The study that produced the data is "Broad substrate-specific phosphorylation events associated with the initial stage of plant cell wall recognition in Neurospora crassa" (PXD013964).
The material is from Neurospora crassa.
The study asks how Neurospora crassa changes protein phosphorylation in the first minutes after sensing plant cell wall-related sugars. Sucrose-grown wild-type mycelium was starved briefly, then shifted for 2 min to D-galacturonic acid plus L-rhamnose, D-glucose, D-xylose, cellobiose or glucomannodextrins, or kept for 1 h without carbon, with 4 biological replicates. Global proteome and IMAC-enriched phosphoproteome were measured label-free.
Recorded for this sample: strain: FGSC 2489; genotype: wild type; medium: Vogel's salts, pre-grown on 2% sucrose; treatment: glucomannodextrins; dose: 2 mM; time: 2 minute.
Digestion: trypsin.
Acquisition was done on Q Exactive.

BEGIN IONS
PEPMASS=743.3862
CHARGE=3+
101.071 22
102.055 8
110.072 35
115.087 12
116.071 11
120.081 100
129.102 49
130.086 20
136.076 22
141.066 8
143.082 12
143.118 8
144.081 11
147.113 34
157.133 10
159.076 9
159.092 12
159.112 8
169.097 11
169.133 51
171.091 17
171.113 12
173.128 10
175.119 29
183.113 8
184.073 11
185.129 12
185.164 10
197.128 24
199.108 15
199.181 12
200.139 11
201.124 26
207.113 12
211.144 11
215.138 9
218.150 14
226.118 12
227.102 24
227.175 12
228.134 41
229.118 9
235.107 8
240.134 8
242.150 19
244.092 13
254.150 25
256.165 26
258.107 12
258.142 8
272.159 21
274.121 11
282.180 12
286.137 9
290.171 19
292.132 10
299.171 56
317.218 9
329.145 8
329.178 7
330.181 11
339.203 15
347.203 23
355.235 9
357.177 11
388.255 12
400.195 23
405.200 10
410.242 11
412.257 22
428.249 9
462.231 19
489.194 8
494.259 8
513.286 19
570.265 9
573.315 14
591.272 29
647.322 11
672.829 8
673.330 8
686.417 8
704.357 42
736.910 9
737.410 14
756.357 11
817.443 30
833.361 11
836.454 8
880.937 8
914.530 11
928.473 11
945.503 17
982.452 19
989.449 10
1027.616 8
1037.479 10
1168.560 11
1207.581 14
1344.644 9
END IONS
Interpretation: ASIPVTTTLHGLGAFDELDE(me)K, 80%; or ASIPVTTTLHGLGAFDELD(me)EK, 5%
Positional isomers that this scan does not fully resolve.
Annotation (first sequence): {"102.055": "imm E", "110.072": "imm H", "120.081": "imm F", "129.102": "y1-H2O", "130.086": "y1-NH3", "141.066": "b2-H2O", "147.113": "y1", "159.076": "b2", "228.134": "internal GLG", "242.150": "internal LGA", "254.150": "b3-H2O", "272.159": "b3", "290.171": "y2", "299.171": "internal GLGA", "405.200": "y3", "647.322": "y5", "672.829": "y12++", "673.330": "y12++ M+1", "880.937": "y16++", "1037.479": "y9", "1207.581": "y11", "1344.644": "y12"}